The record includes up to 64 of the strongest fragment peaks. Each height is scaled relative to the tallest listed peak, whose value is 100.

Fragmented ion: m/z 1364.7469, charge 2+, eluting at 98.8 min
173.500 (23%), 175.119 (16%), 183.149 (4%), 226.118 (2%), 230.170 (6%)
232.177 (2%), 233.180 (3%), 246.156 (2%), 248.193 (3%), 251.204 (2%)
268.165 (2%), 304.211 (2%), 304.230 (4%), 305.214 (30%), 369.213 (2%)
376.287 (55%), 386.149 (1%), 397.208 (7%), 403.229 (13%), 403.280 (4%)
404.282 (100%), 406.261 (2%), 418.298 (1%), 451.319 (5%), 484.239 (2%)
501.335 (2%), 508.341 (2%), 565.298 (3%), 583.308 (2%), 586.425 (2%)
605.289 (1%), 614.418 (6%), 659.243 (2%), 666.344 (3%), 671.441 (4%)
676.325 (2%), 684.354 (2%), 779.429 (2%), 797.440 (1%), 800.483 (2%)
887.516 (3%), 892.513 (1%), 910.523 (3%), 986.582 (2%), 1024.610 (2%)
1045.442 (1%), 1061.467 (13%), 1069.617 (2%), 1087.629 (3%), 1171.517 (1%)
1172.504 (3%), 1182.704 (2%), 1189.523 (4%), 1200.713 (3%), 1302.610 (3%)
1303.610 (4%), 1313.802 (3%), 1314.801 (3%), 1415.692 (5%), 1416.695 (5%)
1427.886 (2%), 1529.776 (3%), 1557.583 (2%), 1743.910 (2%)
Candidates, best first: {"(+304.21)-VPLGESVTLLLIQPQC(+57.02)ASDLDR": "almost certain, 99%"}
Modifications: a TMTpro tag on the N-terminus and carbamidomethylation on C16 | Matched intensity: 78% | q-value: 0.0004 | Protein's organism: Rattus norvegicus | Measured neutral mass: 2727.479 Da | Order not shown by the fragments: P14-C16, S18-D19, L20-D21
Explained peaks: [(175.119, "y(1)"), (226.118, "int QP"), (268.165, "int PLG"), (305.214, "cleaved tag"), (376.287, "a(1)"), (386.149, "int PQC(+57.02)"), (397.208, "int PLGE"), (403.229, "y(3)"), (404.282, "b(1)"), (484.239, "int PLGES"), (501.335, "b(2)"), (583.308, "int PLGESV"), (586.425, "a(3)"), (605.289, "y(5)"), (614.418, "b(3)"), (659.243, "int PQC(+57.02)ASD"), (671.441, "b(4)"), (676.325, "y(6)"), (800.483, "b(5)"), (887.516, "b(6)"), (986.582, "b(7)"), (1061.467, "y(9)"), (1069.617, "b(8)-H2O"), (1087.629, "b(8)"), (1171.517, "y(10)-H2O"), (1172.504, "y(10)-NH3"), (1182.704, "b(9)-H2O"), (1189.523, "y(10)"), (1200.713, "b(9)"), (1302.610, "y(11)"), (1303.610, "y(11) M+1"), (1313.802, "b(10)"), (1314.801, "b(10) M+1"), (1415.692, "y(12)"), (1416.695, "y(12) M+1")]

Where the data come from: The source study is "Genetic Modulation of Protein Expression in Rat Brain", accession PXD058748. The sample originates from Rattus norvegicus. Cleaved with trypsin. Instrument = Orbitrap Fusion; fragmentation = HCD.